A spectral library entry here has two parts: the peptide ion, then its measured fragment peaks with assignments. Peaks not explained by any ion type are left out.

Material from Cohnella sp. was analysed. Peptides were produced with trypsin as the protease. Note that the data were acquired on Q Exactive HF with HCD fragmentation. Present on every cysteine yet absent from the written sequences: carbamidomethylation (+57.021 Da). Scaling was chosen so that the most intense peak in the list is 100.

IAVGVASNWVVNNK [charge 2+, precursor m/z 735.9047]
129.10: 30 y(1)-H2O
143.12: 27 int AV-CO
147.11: 17 y(1)
157.13: 33 a(2)
171.11: 49 int AV
185.13: 100 b(2)
228.13: 21 int AVG
256.17: 14 int VGV
261.16: 18 y(2)
284.20: 23 b(3)
327.20: 34 int AVGV
341.22: 47 b(4)
375.20: 47 y(3)
474.27: 50 y(4)
573.34: 18 y(5)
759.41: 15 y(6)
960.49: 55 y(8)
1031.53: 88 y(9)
1130.59: 16 y(10)
1187.63: 84 y(11)
P(correct): 90%

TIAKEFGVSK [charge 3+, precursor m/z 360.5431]
120.08: 23 imm F
129.10: 89 y(1)-H2O
130.09: 12 y(1)-NH3
147.11: 21 y(1)
157.13: 6 int IA-CO
185.13: 7 int IA
187.14: 100 a(2)
200.14: 11 int AK
215.14: 10 b(2)
234.15: 18 y(2)
329.18: 6 int AKE
390.24: 11 y(4)
397.72: 13 y(7)^2
433.25: 24 y(8)^2
489.78: 7 y(9)^2
537.30: 15 y(5)
648.34: 8 y(6)-H2O
666.35: 34 y(6)
794.45: 7 y(7)
P(correct): 99%

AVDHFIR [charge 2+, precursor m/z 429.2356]
110.07: 37 imm H
120.08: 25 imm F
143.12: 100 a(2)
171.11: 36 b(2)
175.12: 56 y(1)
286.67: 39 y(4)^2
335.18: 19 y(5)-H2O^2
335.67: 12 y(5)-NH3^2
344.18: 39 y(5)^2
393.72: 17 y(6)^2
435.27: 35 y(3)
572.33: 44 y(4)
687.35: 85 y(5)
P(correct): 99%

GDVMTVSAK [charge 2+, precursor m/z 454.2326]
129.10: 100 y(1)-H2O
130.09: 48 y(1)-NH3
147.11: 48 y(1)
218.15: 9 y(2)
272.12: 10 b(3)
305.18: 12 y(3)
505.30: 25 y(5)
636.34: 34 y(6)
P(correct): 99%